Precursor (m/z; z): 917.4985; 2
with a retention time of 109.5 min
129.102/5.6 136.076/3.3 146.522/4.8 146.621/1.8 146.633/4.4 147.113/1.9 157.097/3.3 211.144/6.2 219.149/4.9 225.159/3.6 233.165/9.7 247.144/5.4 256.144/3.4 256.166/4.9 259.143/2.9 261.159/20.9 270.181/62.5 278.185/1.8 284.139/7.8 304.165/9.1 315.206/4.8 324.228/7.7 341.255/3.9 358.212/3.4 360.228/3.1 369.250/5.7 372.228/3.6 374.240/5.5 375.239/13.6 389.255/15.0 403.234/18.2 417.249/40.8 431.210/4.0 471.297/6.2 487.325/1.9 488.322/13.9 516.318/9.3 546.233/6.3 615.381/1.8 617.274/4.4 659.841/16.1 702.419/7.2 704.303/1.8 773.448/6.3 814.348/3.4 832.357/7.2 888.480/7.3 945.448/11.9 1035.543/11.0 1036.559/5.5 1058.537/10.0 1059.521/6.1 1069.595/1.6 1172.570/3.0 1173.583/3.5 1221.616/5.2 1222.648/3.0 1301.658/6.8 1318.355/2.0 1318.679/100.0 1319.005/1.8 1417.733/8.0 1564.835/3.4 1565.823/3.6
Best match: GVIFVPWFDASQLINK, probability 0.99
Calculated mass: 1832.9825 Da
Matched intensity: 68%
Bond coverage: 14 of 15
Source protein: Periplasmic nitrate reductase (napA, A1BB88)
Protein positions: 791-806
Neutral mass: 1832.982 Da
Assigned peaks: 129.102 a2, 147.113 y1, 157.097 b2, 219.149 int(FV-CO), 247.144 int(FV), 256.144 int(PW-CO), 261.159 y2, 270.181 b3, 284.139 int(PW), 360.228 int(VIF), 374.240 y3, 389.255 a4, 417.249 b4, 431.210 int(PWF), 487.325 y4, 488.322 a5, 516.318 b5, 546.233 int(PWFD), 615.381 y5, 617.274 int(PWFDA), 659.841 y11^2, 702.419 y6, 704.303 int(PWFDAS), 773.448 y7, 888.480 y8, 1035.543 y9, 1221.616 y10, 1301.658 y11-NH3, 1318.679 y11, 1417.733 y12, 1564.835 y13

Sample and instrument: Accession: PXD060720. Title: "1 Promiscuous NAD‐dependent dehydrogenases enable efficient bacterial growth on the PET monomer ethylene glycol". This sample is of Paracoccus denitrificans SD1 origin. Sample conditions: material: cells. Protein cleavage by trypsin. MS instrument: Orbitrap Exploris 480 | fragmentation: HCD.